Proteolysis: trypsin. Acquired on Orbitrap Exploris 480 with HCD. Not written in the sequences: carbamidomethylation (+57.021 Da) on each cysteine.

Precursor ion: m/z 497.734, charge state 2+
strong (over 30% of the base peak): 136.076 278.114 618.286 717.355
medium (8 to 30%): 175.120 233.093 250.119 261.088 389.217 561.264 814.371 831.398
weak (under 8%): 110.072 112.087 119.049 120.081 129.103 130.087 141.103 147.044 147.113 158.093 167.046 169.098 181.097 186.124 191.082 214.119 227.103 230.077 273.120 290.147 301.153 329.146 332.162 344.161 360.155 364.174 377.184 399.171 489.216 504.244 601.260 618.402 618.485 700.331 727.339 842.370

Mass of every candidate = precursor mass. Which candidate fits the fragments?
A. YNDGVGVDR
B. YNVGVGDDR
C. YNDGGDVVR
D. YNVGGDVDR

D, which is YNVGGDVDR. The matched b and y ions number 6 for A, 8 for B, 4 for C and 10 for D.

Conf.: confident
Matched peaks:
112.087 → R-NH3 immonium
136.076 → Y immonium
158.093 → y1-NH3
175.120 → y1
186.124 → int. NV-CO
214.119 → int. NV
230.077 → int. GGD
250.119 → a2
261.088 → b2-NH3
273.120 → y2-NH3
278.114 → b2
290.147 → y2
329.146 → int. VGGD
360.155 → b3-NH3
377.184 → b3
389.217 → y3
504.244 → y4
561.264 → y5
601.260 → y6-NH3
618.286 → y6
700.331 → y7-NH3
717.355 → y7
814.371 → y8-NH3
831.398 → y8